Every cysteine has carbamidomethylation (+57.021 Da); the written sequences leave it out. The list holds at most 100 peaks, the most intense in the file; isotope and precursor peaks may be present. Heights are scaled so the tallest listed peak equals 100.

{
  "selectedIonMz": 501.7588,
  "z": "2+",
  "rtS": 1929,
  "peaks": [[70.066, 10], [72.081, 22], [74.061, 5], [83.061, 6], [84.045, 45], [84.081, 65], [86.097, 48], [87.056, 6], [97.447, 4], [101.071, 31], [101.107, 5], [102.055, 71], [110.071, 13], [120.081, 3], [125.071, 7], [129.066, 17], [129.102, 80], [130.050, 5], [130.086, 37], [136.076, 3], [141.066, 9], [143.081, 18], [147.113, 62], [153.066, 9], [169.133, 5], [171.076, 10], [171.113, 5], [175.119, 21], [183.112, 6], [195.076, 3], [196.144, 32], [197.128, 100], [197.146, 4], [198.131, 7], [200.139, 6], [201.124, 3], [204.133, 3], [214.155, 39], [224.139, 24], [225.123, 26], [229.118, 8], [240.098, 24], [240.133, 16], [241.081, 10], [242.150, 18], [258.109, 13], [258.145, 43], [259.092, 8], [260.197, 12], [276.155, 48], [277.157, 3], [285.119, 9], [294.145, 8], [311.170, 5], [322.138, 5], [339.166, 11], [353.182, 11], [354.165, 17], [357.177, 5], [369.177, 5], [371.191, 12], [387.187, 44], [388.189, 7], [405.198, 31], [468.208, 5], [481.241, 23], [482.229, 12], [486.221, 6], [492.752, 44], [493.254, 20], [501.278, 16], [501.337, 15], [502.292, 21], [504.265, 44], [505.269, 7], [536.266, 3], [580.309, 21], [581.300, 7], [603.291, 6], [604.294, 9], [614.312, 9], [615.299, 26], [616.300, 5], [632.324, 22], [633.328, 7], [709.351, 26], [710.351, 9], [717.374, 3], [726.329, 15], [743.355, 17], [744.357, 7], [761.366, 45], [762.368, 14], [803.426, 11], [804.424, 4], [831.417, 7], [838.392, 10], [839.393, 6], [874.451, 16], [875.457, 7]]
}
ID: QLEQVEEK (99%)
Elemental formula: C42H71N11O17 | Share of listed intensity explained: 72% | Bond coverage: 7 of 7 | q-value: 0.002 | From protein: [F-actin]-monooxygenase MICAL3 (Mical3, Q8CJ19) | Organism: Mus musculus | Measured neutral mass: 1001.503 Da
Identified fragments:
y1: 147.113
y2: 276.155
y3: 405.198
y4: 504.265
y5: 632.324
y6: 761.366
y7: 874.451
b2: 242.150
b3: 371.191
y1-H2O: 129.102
y1-NH3: 130.086
y2-H2O: 258.145
y3-H2O: 387.187
y5-H2O: 614.312
y5-NH3: 615.299
y6-H2O: 743.355
b2-H2O: 224.139
b2-NH3: 225.123
b3-H2O: 353.182
b3-NH3: 354.165
b4-H2O: 481.241
b4-NH3: 482.229
b5-H2O: 580.309
b6-H2O: 709.351
b7-H2O: 838.392
a1: 101.071
a2: 214.155
precursor-H2O^2+: 492.752
internal VE-CO: 201.124
internal VE: 229.118
internal EQ-H2O: 240.098
internal EE-H2O: 241.081
internal EQ: 258.109
internal EE: 259.092
internal EQV-H2O: 339.166
internal EQV: 357.177
internal EQVE: 486.221
Imm-V: 72.081
Imm-E-H2O: 84.045
Imm-K-NH3: 84.081
Imm-L/I: 86.097
Imm-K: 101.107
Imm-E: 102.055
y2 M+1: 277.157
y3-H2O M+1: 388.189
precursor-H2O^2+ M+1: 493.254
y4 M+1: 505.269
y5-NH3 M+1: 616.300
y5 M+1: 633.328
b6-H2O M+1: 710.351
y6-H2O M+1: 744.357
y6 M+1: 762.368
b7-H2O M+1: 839.393
y7 M+1: 875.457

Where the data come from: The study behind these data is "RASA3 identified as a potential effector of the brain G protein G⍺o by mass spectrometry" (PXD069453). The sample under study is from Mus musculus. Sample details: material: whole brain lysate immunoprecipitate; treatment: anti-Gαo IP, GDP; dose: 100 µM nucleotide; extract: gel plug in-gel tryptic digest. The proteins had been digested by trypsin. Mass spectrometer Q Exactive Plus, fragmentation HCD.